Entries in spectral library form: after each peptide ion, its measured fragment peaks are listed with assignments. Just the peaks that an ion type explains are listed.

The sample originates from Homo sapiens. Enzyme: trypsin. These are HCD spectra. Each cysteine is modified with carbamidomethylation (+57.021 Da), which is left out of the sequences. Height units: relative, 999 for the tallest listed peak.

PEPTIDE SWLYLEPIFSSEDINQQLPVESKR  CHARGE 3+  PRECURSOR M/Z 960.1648
101.071 87 imm. Q
102.055 51 imm. E
120.080 193 imm. F
136.075 188 imm. Y
159.091 412 imm. W
175.118 226 y1
183.148 119 internal PI-CO
199.106 80 internal EP-CO
211.143 108 internal PI
227.101 196 internal EP
243.132 59 internal LE
246.122 446 a2
249.159 108 internal LY-CO
274.117 999 b2
277.154 208 internal LY
303.211 32 y2
358.209 71 y6^2+
387.200 365 b3
390.244 146 y3
406.195 55 internal YLE
519.283 83 y4
522.268 76 a4
532.255 63 b4-H2O
550.262 80 b4
715.405 623 y6
938.957 95 y16^2+
956.536 90 y8
1035.533 118 y18-NH3^2+
1044.037 658 y18^2+
1084.594 64 y9
1099.541 62 y19-H2O^2+
1100.054 110 y19-NH3^2+
1108.557 146 y19^2+
1198.647 141 y10
1246.631 116 y21^2+
1311.722 57 y11
1312.725 60 y11 13C
1555.778 49 y13
Confidence: 90%

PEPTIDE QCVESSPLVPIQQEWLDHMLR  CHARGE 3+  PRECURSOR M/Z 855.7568
101.071 287 a1
102.055 133 imm. E
110.071 180 imm. H
133.043 133 imm. C(cam)
157.096 57 internal SP-CO
159.091 498 imm. W
175.118 362 y1
183.149 429 internal PL-CO
185.092 54 internal SP
197.128 110 internal VP
201.123 172 internal VE-CO
211.143 575 internal PL
229.117 218 internal VE
271.084 119 b2-H2O
272.069 533 b2-NH3
289.095 375 b2
298.175 214 internal SPL
310.211 149 internal PLV
339.201 235 internal PIQ
370.153 51 b3-H2O
371.136 451 b3-NH3
385.206 125 internal SSPL
388.163 56 b3
397.245 54 internal SPLV
419.242 58 y3
467.259 154 internal PIQQ
499.191 64 b4-H2O
500.179 154 b4-NH3
556.302 541 y4
596.302 128 internal PIQQE
669.318 125 y10-H2O^2+
669.820 181 y10-NH3^2+
671.328 185 y5
673.255 150 b6-H2O
774.881 177 y12-NH3^2+
783.397 999 y12^2+
883.398 256 b8-H2O
937.991 163 y15^2+
970.488 274 y7
981.512 57 y16^2+
982.465 220 b9-H2O
1210.594 55 b11
1227.594 270 y9
1355.657 180 y10
1565.785 890 y12
Confidence: 99%

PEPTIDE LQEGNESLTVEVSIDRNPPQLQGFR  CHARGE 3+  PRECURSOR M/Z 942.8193
101.071 89 imm. Q
120.081 222 imm. F
173.128 48 internal SL-CO
175.119 158 y1
201.123 54 internal SL
214.155 31 a2
225.123 314 b2-NH3
229.117 31 internal VE
230.114 28 internal QE-CO
242.150 779 b2
244.092 27 internal NE
258.108 68 internal QE
283.101 43 internal EGN-H2O
299.169 29 internal LQG
301.113 33 internal EGN
354.166 26 b3-NH3
371.191 160 b3
471.759 27 y8^2+
525.228 70 b5-NH3
606.832 239 y10^2+
654.270 60 b6-NH3
664.345 58 y11^2+
671.298 55 b6
764.399 94 y13^2+
764.905 126 y13^2+ 13C
813.941 125 y14^2+
814.441 170 y14^2+ 13C
878.460 278 y15^2+
927.992 193 y16^2+
969.506 27 y17-H2O^2+
970.010 104 y17-NH3^2+
978.518 485 y17^2+
1035.064 272 y18^2+
1070.065 32 y19-NH3^2+
1078.577 522 y19^2+
1134.581 61 y20-NH3^2+
1143.098 288 y20^2+
1200.113 122 y21^2+
1212.667 98 y10
1220.107 56 y22-NH3^2+
1228.634 564 y22^2+
1284.152 175 y23-H2O^2+
1284.645 330 y23-NH3^2+
1293.159 999 y23^2+
1348.650 68 y24-NH3^2+
Confidence: 99%